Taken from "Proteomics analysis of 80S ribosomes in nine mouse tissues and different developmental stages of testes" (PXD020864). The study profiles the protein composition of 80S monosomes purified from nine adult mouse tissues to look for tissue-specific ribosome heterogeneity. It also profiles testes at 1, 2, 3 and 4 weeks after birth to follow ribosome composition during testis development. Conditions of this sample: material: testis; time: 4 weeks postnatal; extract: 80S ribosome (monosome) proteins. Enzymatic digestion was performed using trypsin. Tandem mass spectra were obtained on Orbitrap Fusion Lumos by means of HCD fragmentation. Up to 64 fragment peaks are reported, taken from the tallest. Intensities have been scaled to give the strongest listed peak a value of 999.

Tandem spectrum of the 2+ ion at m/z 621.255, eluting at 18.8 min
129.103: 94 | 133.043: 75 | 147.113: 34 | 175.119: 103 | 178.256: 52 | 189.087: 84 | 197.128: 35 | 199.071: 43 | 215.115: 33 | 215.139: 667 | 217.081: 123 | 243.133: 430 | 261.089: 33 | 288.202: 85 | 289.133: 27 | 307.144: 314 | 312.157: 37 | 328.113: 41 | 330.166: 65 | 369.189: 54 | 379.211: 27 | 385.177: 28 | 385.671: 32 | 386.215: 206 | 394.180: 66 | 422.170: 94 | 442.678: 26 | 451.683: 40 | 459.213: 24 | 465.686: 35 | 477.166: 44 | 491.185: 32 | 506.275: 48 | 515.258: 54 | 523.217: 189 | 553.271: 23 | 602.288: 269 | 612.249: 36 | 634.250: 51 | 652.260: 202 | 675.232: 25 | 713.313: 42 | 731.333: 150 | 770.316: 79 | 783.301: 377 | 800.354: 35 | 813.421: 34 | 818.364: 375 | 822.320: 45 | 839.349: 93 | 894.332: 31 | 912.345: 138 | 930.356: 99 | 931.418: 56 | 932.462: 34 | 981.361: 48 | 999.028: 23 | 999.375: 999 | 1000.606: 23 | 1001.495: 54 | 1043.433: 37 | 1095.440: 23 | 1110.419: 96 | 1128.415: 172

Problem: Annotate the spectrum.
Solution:
147.11,y1 +K
307.14,y2 +C[Carbamidomethyl]
422.17,y3 +D
523.22,y4 +T
652.26,y5 +E
783.30,y6 +M
912.35,y7 +E
999.38,y8 +S
1128.42,y9 +E
243.13,b2 +LE
330.17,b3 +S
459.21,b4 +E
129.10,y1-18
289.13,y2-18
634.25,y5-18
894.33,y7-18
981.36,y8-18
491.19,y8-18^2+
312.16,b3-18
215.14,a2
612.25,precursor-18^2+
189.09,int ES-28
199.07,int ES-18
217.08,int ES
261.09,int EM
477.17,int ESEM
133.04,Imm-C(cam)

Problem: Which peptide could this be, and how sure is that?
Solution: LESEMETDC[Carbamidomethyl]K
Confidence: 99%
Close rivals: n/a

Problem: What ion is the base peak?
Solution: The identity of the m/z 999.375 peak is y8: the last 8 residues (SEMETDCK), charge 1+.

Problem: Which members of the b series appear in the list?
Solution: b2, b3 and b4.

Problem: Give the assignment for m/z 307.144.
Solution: m/z: 307.144 | Ion: y2 | Description: the last 2 residues (CK), charge 1+